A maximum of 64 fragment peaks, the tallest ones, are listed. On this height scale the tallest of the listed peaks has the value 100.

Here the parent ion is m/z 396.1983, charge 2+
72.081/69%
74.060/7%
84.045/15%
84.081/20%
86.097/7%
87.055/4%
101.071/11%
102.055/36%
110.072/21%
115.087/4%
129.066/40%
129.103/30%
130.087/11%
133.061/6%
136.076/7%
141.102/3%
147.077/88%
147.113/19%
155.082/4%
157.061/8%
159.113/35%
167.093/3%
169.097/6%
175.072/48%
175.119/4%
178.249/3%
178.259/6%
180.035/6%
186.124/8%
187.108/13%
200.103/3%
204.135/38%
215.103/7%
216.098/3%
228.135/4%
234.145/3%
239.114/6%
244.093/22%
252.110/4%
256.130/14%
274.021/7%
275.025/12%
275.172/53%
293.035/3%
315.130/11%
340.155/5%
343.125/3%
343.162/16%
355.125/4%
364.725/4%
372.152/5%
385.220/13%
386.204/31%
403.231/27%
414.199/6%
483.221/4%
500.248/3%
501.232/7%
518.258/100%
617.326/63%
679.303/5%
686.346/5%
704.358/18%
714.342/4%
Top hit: SSVDQAGK
How sure: 99%
Next best: none close
Chemical formula: C31H54N10O14; Theoretical neutral mass: 790.3821 Da; Intensity explained: 78%; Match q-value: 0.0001; Protein match: U3 small nucleolar ribonucleoprotein protein MPP10 (MPHOSPH10, O00566); Neutral mass: 790.382 Da; Order taken from the database: none
Fragment assignments: 72.081 [imm V], 84.045 [imm Q-NH3], 84.081 [imm K-NH3], 101.071 [imm Q], 129.066 [internal AG], 129.103 [y1-H2O], 130.087 [y1-NH3], 147.077 [a2], 147.113 [y1], 157.061 [b2-H2O], 175.072 [b2], 186.124 [y2-H2O], 187.108 [y2-NH3], 200.103 [internal QA], 204.135 [y2], 215.103 [internal VD], 216.098 [internal DQ-CO], 244.093 [internal DQ], 256.130 [b3-H2O], 275.172 [y3], 315.130 [internal DQA], 343.162 [internal VDQ], 372.152 [internal DQAG], 385.220 [y4-H2O], 386.204 [y4-NH3], 403.231 [y4], 414.199 [internal VDQA], 500.248 [y5-H2O], 501.232 [y5-NH3], 518.258 [y5], 617.326 [y6], 686.346 [y7-H2O], 704.358 [y7]

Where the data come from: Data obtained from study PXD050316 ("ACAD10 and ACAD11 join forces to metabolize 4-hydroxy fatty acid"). The analysed material came from Homo sapiens. Digestion: trypsin. Fragment spectra were generated by HCD and measured on Orbitrap Fusion Lumos.